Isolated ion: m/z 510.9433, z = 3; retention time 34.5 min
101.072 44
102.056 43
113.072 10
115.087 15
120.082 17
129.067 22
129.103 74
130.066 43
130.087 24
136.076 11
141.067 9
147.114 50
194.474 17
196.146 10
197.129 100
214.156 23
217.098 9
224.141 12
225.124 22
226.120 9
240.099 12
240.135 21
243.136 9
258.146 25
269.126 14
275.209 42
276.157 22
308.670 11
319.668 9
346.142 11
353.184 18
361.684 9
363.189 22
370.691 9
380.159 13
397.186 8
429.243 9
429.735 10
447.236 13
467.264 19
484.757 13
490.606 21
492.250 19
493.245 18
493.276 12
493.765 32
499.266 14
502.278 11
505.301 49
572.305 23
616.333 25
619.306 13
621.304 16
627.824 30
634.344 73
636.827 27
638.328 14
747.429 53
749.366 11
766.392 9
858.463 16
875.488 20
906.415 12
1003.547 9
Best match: Q(+0.98)LERQQLETEKK (prob. 70%); QLER(+0.98)QQLETEKK (prob. 25%)
The peaks do not settle the modification site.
From protein: Ezrin (EZR, P15311); Residues: 317-328; Organism: Homo sapiens; Neutral mass: 1529.808 Da
What each peak is, assuming the first: 101.072 imm(Q), 102.056 a1, 129.103 y1-H2O, 130.087 y1-NH3, 147.114 y1, 225.124 b2-H2O, 243.136 b2, 275.209 y2, 308.670 y5-H2O^2+, 319.668 b5-H2O^2+, 429.243 y7-H2O^2+, 429.735 y7-NH3^2+, 493.276 y8-H2O^2+, 493.765 y8-NH3^2+, 502.278 y8^2+, 505.301 y4, 616.333 y5-H2O, 634.344 y5, 638.328 b5-H2O, 747.429 y6, 766.392 b6-H2O, 858.463 y7-NH3, 875.488 y7, 1003.547 y8

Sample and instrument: Sample from Homo sapiens. Experimental condition: material: saliva; clinical group: healthy. The protease used was trypsin. Fragmentation = HCD.